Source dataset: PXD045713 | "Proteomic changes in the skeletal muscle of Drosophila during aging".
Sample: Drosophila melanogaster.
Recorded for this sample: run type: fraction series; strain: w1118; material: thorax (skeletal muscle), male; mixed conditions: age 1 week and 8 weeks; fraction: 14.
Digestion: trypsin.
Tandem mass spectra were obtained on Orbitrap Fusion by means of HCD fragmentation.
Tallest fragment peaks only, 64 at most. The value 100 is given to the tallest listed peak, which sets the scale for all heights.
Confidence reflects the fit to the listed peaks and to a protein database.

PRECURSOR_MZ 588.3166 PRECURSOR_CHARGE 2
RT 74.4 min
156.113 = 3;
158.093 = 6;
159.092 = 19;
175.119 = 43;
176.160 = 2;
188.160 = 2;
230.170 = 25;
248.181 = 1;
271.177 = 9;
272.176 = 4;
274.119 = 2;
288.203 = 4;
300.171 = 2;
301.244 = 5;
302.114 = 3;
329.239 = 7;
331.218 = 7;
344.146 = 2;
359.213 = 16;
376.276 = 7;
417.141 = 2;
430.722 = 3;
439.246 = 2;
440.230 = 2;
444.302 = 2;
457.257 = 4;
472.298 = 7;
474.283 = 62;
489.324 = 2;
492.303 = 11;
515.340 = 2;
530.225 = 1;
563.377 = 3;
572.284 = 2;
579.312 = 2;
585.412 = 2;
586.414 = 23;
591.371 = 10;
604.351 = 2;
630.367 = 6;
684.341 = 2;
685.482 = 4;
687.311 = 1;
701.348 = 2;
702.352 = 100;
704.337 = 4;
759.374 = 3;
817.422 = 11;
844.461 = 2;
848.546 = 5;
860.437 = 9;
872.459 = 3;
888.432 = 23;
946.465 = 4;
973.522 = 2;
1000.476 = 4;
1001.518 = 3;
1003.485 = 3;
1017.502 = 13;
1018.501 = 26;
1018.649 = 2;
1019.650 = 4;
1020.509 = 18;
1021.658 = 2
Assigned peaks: 175.119 [y_1 +R]; 288.203 [y_2 +L]; 474.283 [y_3 +W]; 704.337 [y_5 +DD]; 817.422 [y_6 +L]; 359.213 [b_1 +(tmt)-E]; 472.298 [b_2 +L]; 702.352 [b_4 +DD]; 888.432 [b_5 +W]; 1001.518 [b_6 +L]; 158.093 [y_1-NH3]; 271.177 [y_2-NH3]; 457.257 [y_3-NH3]; 572.284 [y_4-NH3]; 687.311 [y_5-NH3]; 684.341 [b_4-H2O]; 331.218 [a_1]; 444.302 [a_2]; 860.437 [a_5]; 973.522 [a_6]; 579.312 [precursor-H2O^2+]; 272.176 [internal WL-CO]; 274.119 [internal DW-CO]; 300.171 [internal WL]; 302.114 [internal DW]; 344.146 [internal LDD]; 417.141 [internal DDW]; 530.225 [internal LDDW]; 159.092 [immonium W]; 230.170 [cleaved tag]
Sequence: (tmt)-ELDDWLR
P(correct): 98%
Close rivals: -
Molecular formula: C50[13C]4H83N12[15N]O16
Precursor error: +0.1 ppm
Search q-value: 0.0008
Protein match: Clathrin light chain (Clc, Q9VWA1)
Observed mass: 1174.619 Da